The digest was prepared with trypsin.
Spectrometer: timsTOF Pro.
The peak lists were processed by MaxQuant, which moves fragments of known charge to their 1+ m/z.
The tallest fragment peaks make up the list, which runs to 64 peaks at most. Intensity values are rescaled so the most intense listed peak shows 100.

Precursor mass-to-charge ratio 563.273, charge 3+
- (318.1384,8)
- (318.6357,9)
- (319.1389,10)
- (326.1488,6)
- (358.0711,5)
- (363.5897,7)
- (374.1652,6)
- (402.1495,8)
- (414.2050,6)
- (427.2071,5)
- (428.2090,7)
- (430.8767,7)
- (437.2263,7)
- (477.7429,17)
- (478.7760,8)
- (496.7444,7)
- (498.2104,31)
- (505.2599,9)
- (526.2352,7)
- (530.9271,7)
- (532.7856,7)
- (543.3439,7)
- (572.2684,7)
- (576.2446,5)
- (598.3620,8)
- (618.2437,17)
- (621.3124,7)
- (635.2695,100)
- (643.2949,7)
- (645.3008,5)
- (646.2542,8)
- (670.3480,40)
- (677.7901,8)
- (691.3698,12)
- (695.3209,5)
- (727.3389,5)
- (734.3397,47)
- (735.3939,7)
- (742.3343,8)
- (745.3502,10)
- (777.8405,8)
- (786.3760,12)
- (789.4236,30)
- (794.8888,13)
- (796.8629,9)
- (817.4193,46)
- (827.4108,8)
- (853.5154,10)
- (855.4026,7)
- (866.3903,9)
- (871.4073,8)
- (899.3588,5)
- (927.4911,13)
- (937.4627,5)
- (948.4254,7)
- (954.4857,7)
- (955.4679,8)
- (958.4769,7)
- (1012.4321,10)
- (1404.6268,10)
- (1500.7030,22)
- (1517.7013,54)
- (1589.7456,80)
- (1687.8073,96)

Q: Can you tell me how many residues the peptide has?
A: It contains 13 residues.

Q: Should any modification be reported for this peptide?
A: Modified: yes (carbamidomethylation on C11).

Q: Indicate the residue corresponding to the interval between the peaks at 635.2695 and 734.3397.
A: The spacing of 99.0702 matches valine (V), whose residue mass is 99.0684.

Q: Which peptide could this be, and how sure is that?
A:
  VALDRDFHVHC(cam)YR [99%]

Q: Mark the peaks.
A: {"498.21": "y(3)", "635.27": "y(4)", "318.14": "y(4)(2+)", "734.34": "y(5)", "871.41": "y(6)", "645.30": "y(9)(2+)", "1404.63": "y(10)", "1517.70": "y(11)", "794.89": "y(12)(2+)", "670.35": "b(6)", "817.42": "b(7)", "954.49": "b(8)", "477.74": "b(8)(2+)", "618.24": "y(4)-NH3", "1500.70": "y(11)-NH3", "937.46": "b(8)-NH3", "789.42": "a(7)", "1687.81": "parent"}

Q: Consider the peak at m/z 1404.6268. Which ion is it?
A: Ion: y(10). m/z: 1404.6268. Corresponds to the last 10 residues (DRDFHVHCYR), charge 1+.

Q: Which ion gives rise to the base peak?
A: m/z 635.2695 is y(4): the last 4 residues (HCYR), charge 1+.

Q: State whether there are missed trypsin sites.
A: Missed cleavage count: 1; located after R5.

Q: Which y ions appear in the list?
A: y3, y4, y5, y6, y9, y10, y11 and y12.